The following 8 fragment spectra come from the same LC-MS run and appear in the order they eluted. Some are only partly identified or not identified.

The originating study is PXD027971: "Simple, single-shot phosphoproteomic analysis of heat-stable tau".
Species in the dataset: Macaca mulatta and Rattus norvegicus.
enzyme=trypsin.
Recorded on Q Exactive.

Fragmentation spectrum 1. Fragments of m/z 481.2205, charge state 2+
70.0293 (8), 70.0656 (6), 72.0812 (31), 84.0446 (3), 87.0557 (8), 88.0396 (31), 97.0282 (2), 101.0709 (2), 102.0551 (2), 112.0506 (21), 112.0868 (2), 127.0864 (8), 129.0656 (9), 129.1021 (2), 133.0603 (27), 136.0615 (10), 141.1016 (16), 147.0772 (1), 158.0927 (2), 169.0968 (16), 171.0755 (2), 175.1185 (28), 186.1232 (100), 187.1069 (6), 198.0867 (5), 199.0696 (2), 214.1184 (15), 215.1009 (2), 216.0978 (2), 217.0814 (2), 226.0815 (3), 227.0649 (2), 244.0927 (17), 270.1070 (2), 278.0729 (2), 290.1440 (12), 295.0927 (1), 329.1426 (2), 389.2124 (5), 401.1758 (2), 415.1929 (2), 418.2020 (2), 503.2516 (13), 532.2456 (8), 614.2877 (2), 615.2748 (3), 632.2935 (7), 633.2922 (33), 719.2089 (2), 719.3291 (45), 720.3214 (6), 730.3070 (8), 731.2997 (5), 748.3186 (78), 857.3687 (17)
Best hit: NVDTNQDR
P(correct): 99%
Modifications: none
Molecular formula: C36H60N14O17
Bonds covered: 6 of 7
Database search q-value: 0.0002
Residues the ladder does not order: N1-V2
Ion assignments: 186.1232 a2 | 748.3186 y6 | 633.2922 y5 | 88.0396 Imm-D | 72.0812 Imm-V | 175.1185 y1 | 244.0927 internal-QD | 214.1184 b2 | 290.1440 y2 | 532.2456 y4 | 87.0557 a1 | 730.3070 y6-H2O | 187.1069 internal-VD-CO | 198.0867 internal-TN-H2O | 731.2997 y6-NH3 | 615.2748 y5-H2O | 84.0446 Imm-Q-NH3 | 329.1426 b3 | 415.1929 y7-H2O²⁺ | 215.1009 internal-VD | 401.1758 y3-NH3 | 158.0927 y1-NH3 | 216.0978 internal-TN | 217.0814 internal-DT | 199.0696 internal-DT-H2O | 418.2020 y3 | 112.0868 Imm-R-NH3 | 101.0709 Imm-Q

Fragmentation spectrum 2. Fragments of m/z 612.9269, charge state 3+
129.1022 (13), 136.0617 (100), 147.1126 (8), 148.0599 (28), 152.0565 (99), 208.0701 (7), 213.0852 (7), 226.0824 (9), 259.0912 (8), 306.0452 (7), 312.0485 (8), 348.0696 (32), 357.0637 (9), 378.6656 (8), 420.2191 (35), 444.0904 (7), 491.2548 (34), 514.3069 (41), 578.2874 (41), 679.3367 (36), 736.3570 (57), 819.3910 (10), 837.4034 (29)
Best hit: S[Phospho]RTGSESSQTGTSATSGR
P(correct): 20%
Other candidates: SRTGS[Phospho]ESSQTGTSATSGR (20%); SRTGSES[Phospho]SQTGTSATSGR (20%); SRTGSESS[Phospho]QTGTSATSGR (15%); anything else (25%)
The fragments leave the site open.
Ion assignments under the best match: 736.3570 y8 | 578.2874 y6 | 679.3367 y7 | 420.2191 y4 | 491.2548 y5 | 837.4034 y9 | 819.3910 y9-H2O

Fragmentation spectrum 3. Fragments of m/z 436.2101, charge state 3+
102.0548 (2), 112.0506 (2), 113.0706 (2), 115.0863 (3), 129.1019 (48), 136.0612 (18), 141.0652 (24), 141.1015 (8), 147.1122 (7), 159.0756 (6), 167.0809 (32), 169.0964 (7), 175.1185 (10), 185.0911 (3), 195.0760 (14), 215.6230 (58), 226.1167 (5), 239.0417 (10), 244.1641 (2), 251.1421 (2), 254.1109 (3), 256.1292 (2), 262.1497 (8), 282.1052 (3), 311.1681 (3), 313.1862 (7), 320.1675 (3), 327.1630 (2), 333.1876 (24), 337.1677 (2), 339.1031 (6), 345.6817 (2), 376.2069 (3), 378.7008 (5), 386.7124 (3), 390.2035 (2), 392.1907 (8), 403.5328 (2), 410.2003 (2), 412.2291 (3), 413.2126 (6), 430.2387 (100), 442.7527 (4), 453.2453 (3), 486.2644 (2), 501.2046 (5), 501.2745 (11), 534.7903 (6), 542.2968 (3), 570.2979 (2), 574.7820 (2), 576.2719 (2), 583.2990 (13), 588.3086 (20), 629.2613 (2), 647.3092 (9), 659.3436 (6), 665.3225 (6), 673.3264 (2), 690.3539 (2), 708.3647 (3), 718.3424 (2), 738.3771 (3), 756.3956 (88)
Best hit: AS[Phospho]PSKPASAPASR
P(correct): 99%
Modifications: phosphorylation on S2
Molecular formula: C51H88N17O21P
Bonds covered: 11 of 12
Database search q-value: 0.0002
Residues the ladder does not order: A1-S2
Ion assignments: 430.2387 y4 | 756.3956 y8 | 215.6230 y4²⁺ | 167.0809 internal-PS-H2O | 141.0652 b2-H3PO4 | 333.1876 y3 | 588.3086 y6 | 501.2745 y5 | 175.1185 y1 | 239.0417 b2 | 262.1497 y2 | 141.1015 internal-PA-CO | 313.1862 internal-PSK | 169.0964 internal-PA | 659.3436 y7 | 413.2126 y4-NH3 | 159.0756 internal-AS | 534.7903 y11²⁺ | 378.7008 y8²⁺ | 442.7527 y9²⁺ | 185.0911 internal-PS | 708.3647 b8-H3PO4 | 453.2453 b5-H3PO4 | 311.1681 b7-H3PO4²⁺ | 412.2291 y4-H2O | 570.2979 y6-H2O | 486.2644 y10²⁺ | 327.1630 internal-PASA | 251.1421 y5²⁺ | 256.1292 internal-PAS | 390.2035 b9-H3PO4²⁺

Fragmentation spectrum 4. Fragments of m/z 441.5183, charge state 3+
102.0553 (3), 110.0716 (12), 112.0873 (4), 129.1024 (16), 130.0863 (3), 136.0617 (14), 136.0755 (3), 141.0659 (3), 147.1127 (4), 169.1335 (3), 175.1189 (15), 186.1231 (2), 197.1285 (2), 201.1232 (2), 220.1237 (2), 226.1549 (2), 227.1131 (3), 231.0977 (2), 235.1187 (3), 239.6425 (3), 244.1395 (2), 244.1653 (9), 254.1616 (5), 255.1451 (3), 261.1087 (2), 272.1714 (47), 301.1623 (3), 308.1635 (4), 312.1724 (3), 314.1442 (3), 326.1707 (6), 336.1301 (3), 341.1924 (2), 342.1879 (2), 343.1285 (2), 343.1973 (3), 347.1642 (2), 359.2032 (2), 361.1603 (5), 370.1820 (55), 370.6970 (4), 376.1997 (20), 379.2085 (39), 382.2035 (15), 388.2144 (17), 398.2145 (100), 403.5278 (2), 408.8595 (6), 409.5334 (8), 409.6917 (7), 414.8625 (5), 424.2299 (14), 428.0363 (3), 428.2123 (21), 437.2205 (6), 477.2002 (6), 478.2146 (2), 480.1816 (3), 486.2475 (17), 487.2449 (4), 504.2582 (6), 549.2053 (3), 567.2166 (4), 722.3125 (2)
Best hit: SRGS[Phospho]PRYS[Phospho]PR
P(correct): 99%
Modifications: phosphorylation on S4 and phosphorylation on S8
Molecular formula: C48H81N19O21P2
Bonds covered: 5 of 9
Residues the ladder does not order: S1-R2, S4-R6, Y7-S8
Ion assignments: 370.1820 b4-H3PO4 | 272.1714 y2 | 379.2085 y6-H3PO4²⁺ | 175.1189 y1 | 477.2002 b8-H3PO4²⁺ | 504.2582 y4-H3PO4 | 408.8595 precursor-H3PO4³⁺ | 254.1616 y2-H2O | 361.1603 b6²⁺ | 112.0873 Imm-R-NH3 | 255.1451 y2-NH3 | 312.1724 b6-H3PO4²⁺ | 301.1623 b3 | 227.1131 b2-NH3 | 136.0755 Imm-Y | 244.1395 b2 | 341.1924 y3-H3PO4

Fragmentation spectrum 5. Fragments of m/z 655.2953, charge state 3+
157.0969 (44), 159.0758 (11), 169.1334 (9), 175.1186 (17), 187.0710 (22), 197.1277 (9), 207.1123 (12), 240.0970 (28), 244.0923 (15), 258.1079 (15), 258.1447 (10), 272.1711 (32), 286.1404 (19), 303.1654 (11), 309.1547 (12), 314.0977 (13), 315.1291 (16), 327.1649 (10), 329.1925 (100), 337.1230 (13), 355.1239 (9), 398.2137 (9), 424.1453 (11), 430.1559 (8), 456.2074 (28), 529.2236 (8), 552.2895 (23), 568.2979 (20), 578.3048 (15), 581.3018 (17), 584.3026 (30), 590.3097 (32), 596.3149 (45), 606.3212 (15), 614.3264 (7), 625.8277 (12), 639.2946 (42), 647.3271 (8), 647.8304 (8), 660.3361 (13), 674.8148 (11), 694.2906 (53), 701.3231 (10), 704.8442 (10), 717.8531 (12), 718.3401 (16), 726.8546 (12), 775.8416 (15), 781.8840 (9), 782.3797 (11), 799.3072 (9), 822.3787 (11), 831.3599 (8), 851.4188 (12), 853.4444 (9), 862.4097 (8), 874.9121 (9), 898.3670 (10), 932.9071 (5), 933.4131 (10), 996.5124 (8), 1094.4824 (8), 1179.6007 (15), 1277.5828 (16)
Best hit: VGEQDSAPTQEKPTS[Phospho]PGR
P(correct): 98%
Modifications: phosphorylation on S15
Molecular formula: C77H127N24O34P
Bonds covered: 11 of 17
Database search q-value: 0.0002
Residues the ladder does not order: P8-E11, P13-S15, P16-G17
Ion assignments: 329.1925 y3 | 694.2906 y6 | 596.3149 y6-H3PO4 | 157.0969 b2 | 639.2946 y11²⁺ | 590.3097 y11-H3PO4²⁺ | 584.3026 internal-PTQEK | 240.0970 internal-EQ-H2O | 456.2074 internal-PTQE | 187.0710 internal-GE | 286.1404 b3 | 175.1186 y1 | 315.1291 internal-GEQ | 718.3401 y13²⁺ | 1277.5828 y11 | 258.1079 internal-EQ | 244.0923 internal-QD | 1179.6007 y11-H3PO4 | 775.8416 y14²⁺ | 726.8546 y14-H3PO4²⁺ | 309.1547 internal-PTQ-H2O | 625.8277 y12-H3PO4²⁺ | 674.8148 y12²⁺ | 159.0758 internal-SA | 822.3787 y7 | 258.1447 a3 | 933.4131 y8-H2O | 327.1649 internal-PTQ | 398.2137 y4-H3PO4 | 853.4444 y8-H3PO4 | 529.2236 b5 | 831.3599 y15-NH3²⁺ | 430.1559 internal-GEQD | 932.9071 y17²⁺

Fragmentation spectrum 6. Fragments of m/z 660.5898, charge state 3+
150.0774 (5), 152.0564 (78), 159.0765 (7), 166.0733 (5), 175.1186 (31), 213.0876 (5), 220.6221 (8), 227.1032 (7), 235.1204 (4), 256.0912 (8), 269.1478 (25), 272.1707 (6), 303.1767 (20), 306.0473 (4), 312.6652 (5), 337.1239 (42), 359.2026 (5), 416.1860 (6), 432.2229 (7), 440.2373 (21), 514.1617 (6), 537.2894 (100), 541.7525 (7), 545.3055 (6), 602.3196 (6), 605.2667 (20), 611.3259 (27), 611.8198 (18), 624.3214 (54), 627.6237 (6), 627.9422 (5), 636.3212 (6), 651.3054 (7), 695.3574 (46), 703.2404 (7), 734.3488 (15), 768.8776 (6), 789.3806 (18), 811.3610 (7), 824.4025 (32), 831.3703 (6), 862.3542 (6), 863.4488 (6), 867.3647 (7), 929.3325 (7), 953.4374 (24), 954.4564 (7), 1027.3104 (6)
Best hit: LSEHS[Phospho]S[Phospho]PEEEASPHQR
P(correct): 55%
Other candidates: LS[Phospho]EHSS[Phospho]PEEEASPHQR (30%); LS[Phospho]EHS[Phospho]SPEEEASPHQR (15%)
The fragments leave the site open.
Ion assignments under the best match: 537.2894 y4 | 624.3214 y5 | 695.3574 y6 | 824.4025 y7 | 175.1186 y1 | 269.1478 y4²⁺ | 953.4374 y8 | 440.2373 y3 | 303.1767 y2 | 220.6221 y3²⁺ | 929.3325 b8-H3PO4 | 227.1032 internal-PE | 541.7525 y9²⁺ | 159.0765 internal-AS | 703.2404 b6-H3PO4 | 514.1617 b8²⁺ | 1027.3104 b8 | 312.6652 y5²⁺ | 235.1204 internal-PH

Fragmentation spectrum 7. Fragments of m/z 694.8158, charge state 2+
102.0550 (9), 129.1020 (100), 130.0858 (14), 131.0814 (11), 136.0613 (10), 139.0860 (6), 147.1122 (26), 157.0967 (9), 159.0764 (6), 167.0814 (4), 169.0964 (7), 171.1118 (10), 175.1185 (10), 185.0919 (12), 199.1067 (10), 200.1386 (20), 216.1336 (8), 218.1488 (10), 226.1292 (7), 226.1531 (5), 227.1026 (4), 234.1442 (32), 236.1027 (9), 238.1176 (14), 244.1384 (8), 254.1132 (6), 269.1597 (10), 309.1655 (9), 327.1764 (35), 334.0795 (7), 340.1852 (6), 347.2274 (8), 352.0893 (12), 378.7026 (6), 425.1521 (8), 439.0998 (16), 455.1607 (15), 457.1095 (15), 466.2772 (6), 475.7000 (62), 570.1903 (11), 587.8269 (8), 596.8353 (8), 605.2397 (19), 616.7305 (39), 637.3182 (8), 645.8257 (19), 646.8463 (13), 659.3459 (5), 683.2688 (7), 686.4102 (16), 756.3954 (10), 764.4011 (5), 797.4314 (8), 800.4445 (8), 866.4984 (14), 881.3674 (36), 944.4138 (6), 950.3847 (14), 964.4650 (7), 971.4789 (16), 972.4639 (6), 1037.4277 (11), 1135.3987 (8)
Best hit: RST[Phospho]PT[Phospho]PELISK
P(correct): 85%
Other candidates: RS[Phospho]TPT[Phospho]PELISK (15%)
The fragments leave the site open.
Modifications: phosphorylation on T3 and phosphorylation on T5
Molecular formula: C53H95N15O24P2
Bonds covered: 6 of 10
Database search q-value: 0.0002
Residues the ladder does not order: R1-S2, P4-T5, P6-L8
Ion assignments under the best match: 129.1020 y1-H2O | 327.1764 b3-H3PO4 | 234.1442 y2 | 147.1122 y1 | 645.8257 precursor-H3PO4²⁺ | 605.2397 b5-H3PO4 | 686.4102 y6 | 866.4984 y8-H3PO4 | 130.0858 y1-NH3 | 102.0550 Imm-E | 425.1521 b3 | 347.2274 y3 | 244.1384 b2 | 216.1336 y2-H2O | 226.1292 b2-H2O | 964.4650 y8 | 340.1852 internal-PEL | 944.4138 b8-H3PO4

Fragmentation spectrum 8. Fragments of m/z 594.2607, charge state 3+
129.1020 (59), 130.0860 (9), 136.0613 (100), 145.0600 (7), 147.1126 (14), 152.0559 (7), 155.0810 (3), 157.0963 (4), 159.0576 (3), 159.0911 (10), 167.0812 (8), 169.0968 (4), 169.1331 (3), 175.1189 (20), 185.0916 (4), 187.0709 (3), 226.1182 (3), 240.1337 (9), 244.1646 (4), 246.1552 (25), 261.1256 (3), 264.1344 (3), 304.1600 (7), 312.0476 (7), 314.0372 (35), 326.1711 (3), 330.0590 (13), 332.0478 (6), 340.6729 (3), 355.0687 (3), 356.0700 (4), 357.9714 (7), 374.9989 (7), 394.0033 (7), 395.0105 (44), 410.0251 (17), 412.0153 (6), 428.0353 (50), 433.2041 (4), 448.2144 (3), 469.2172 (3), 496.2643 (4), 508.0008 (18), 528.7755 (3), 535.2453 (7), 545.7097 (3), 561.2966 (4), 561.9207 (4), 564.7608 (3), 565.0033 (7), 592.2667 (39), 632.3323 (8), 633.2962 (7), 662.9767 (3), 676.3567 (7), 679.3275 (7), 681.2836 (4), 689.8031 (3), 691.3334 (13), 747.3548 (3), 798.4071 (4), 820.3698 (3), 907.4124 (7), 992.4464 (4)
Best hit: WKSHS[Phospho]APSEVGSSDAR
P(correct): 75%
Other candidates: WKS[Phospho]HSAPSEVGSSDAR (25%)
The fragments leave the site open.
Ion assignments under the best match: 592.2667 y6 | 246.1552 y2 | 175.1189 y1 | 691.3334 y7 | 159.0911 Imm-W | 535.2453 y5 | 679.3275 b6-H3PO4 | 907.4124 y9 | 992.4464 b9-H3PO4 | 681.2836 y13-H2O²⁺ | 448.2144 y4 | 820.3698 y8